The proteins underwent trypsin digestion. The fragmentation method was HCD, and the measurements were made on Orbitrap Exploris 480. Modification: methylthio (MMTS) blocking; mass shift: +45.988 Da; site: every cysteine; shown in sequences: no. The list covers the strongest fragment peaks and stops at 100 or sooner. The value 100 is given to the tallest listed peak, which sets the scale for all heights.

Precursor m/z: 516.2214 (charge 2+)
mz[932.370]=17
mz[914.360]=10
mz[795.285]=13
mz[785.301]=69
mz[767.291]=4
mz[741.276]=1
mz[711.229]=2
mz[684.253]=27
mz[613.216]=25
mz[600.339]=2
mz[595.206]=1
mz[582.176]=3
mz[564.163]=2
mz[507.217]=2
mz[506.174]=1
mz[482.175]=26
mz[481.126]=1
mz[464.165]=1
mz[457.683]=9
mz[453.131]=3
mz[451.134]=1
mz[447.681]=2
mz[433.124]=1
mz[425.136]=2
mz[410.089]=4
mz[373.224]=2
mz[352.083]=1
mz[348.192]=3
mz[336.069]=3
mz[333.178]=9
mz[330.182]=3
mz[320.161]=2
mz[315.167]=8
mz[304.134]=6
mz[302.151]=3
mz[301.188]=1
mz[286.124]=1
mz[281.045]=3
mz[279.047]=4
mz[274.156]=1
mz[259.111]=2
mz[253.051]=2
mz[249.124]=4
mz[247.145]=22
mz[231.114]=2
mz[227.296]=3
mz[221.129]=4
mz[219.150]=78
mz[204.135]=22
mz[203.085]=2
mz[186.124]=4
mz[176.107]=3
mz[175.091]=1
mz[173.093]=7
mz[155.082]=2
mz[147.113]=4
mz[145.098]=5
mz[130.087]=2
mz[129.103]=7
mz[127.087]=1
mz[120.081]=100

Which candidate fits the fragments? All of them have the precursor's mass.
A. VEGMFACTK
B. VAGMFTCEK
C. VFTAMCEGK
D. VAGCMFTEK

Option C: VFTAMCEGK. b and y ions matched: 2 for A, 2 for B, 10 for C and 2 for D.

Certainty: very strong
Peak labels: 120.081 (F immonium), 129.103 (y(1)-H2O), 130.087 (y(1)-NH3), 145.098 (internal TA-CO), 147.113 (y(1)), 155.082 (internal TA-H2O), 173.093 (internal TA), 175.091 (internal AM-CO), 186.124 (y(2)-H2O), 203.085 (internal AM), 204.135 (y(2)), 219.150 (a(2)), 221.129 (internal FT-CO), 231.114 (internal FT-H2O), 247.145 (b(2)), 249.124 (internal FT), 253.051 (internal MC-CO), 279.047 (internal CE), 281.045 (internal MC), 286.124 (internal TAM-H2O), 302.151 (internal FTA-H2O), 304.134 (internal TAM), 315.167 (y(3)-H2O), 320.161 (internal FTA), 330.182 (b(3)-H2O), 333.178 (y(3)), 336.069 (internal CEG), 348.192 (b(3)), 352.083 (internal AMC), 410.089 (internal MCE), 453.131 (internal TAMC), 457.683 (y(8)-H2O²⁺), 464.165 (y(4)-H2O), 481.126 (internal AMCE), 482.175 (y(4)), 507.217 (precursor-H2O²⁺), 595.206 (y(5)-H2O), 613.216 (y(5)), 684.253 (y(6)), 767.291 (y(7)-H2O), 785.301 (y(7)), 914.360 (y(8)-H2O), 932.370 (y(8))